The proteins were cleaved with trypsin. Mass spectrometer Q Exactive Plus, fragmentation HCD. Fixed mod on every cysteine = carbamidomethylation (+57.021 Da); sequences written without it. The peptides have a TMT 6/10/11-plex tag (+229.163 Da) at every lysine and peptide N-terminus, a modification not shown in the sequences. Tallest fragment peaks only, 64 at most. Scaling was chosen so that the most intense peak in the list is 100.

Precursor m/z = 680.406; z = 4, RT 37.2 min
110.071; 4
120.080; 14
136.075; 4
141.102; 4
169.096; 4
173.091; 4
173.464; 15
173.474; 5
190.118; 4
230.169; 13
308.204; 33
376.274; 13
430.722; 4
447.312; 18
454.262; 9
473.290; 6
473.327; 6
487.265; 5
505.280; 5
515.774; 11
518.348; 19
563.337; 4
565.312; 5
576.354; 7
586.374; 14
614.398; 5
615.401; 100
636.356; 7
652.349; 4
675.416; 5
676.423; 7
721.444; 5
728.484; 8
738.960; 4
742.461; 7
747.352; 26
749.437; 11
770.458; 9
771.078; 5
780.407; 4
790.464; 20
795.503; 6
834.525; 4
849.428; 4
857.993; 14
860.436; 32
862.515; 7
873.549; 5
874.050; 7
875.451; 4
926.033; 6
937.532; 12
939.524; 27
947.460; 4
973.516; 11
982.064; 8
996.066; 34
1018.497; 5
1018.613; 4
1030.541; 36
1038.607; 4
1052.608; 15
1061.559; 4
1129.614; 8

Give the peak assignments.
imm Y: 136.075
int(PA-CO): 141.102
int(PA): 169.096
whole tag: 230.169
y_4++: 308.204
y_1: 376.274
y_2: 447.312
int(DK): 473.290
y_3: 518.348
int(LDK): 586.374
y_4: 615.401
int(DKY): 636.356
y_5: 728.484
y_9++: 738.960
b_4: 747.352
int(LDKY): 749.437
y_10++: 795.503
b_11++: 857.993
b_5: 860.436
y_12++: 873.549
y_12++ isotope: 874.050
b_12++: 939.524
b_6: 973.516
b_13++: 996.066
b_7: 1030.541
b_14++: 1052.608
b_8: 1129.614

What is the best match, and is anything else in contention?
ICEDILGVLDKYLIPAAK
Confidence in the match: 99%

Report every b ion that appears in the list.
b4, b5, b6, b7, b8, b11, b12, b13 and b14.

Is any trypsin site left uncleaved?
1 skipped, after K11.